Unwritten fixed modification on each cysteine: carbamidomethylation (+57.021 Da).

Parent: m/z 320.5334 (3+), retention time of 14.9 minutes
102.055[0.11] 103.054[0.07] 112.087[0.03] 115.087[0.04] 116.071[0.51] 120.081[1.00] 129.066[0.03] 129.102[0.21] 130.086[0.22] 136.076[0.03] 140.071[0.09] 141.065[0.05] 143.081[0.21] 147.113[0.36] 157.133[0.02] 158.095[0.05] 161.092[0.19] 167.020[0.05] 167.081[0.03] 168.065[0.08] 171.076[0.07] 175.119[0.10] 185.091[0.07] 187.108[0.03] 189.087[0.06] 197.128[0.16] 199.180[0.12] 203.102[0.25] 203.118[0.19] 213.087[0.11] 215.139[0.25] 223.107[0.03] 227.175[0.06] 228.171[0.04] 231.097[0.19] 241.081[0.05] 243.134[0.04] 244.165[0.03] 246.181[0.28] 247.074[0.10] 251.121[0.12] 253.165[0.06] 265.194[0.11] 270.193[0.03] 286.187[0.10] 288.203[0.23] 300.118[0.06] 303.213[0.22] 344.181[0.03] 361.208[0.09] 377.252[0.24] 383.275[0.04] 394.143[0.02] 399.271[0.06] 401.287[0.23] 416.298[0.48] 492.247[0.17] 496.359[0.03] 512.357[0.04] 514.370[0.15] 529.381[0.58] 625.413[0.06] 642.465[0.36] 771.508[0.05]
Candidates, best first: unidentified
Measured neutral mass: 958.578 Da

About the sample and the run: Organism(s): Homo sapiens. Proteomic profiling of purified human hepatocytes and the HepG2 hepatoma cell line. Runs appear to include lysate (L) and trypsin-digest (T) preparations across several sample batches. Recorded for this sample: method: Q Exactive, LC-MS/MS. The peptides result from digestion with trypsin. Dissociation method: HCD.